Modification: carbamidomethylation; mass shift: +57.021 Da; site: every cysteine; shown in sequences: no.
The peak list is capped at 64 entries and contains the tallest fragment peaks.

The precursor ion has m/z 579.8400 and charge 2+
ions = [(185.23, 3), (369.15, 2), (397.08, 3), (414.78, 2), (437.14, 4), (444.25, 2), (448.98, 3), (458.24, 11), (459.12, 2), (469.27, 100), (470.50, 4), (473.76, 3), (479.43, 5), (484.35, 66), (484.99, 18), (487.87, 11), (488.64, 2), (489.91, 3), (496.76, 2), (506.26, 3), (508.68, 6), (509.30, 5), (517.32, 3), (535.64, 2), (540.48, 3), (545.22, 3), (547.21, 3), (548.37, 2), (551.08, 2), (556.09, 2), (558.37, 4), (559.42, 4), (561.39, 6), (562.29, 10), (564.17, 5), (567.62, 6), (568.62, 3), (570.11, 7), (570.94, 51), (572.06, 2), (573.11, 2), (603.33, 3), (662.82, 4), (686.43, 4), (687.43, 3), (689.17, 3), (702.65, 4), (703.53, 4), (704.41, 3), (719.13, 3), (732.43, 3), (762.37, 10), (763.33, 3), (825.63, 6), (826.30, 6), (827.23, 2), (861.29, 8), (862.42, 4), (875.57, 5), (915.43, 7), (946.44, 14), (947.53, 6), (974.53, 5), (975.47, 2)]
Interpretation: VIAISDATGAIK
Posterior probability: 45%
Neutral mass: 1157.665 Da
Fragment matches: 185.23 a2, 484.35 b5, 570.94 prec-H2O 2+, 762.37 y8, 763.33 y8 13C, 875.57 y9, 946.44 y10, 947.53 y10 13C

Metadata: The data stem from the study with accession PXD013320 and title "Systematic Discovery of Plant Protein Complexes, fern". The material is from Ceratopteris richardii. Proteolysis was carried out with trypsin. Measured on Orbitrap Fusion. Expect fragment mass errors of up to 0.5 m/z.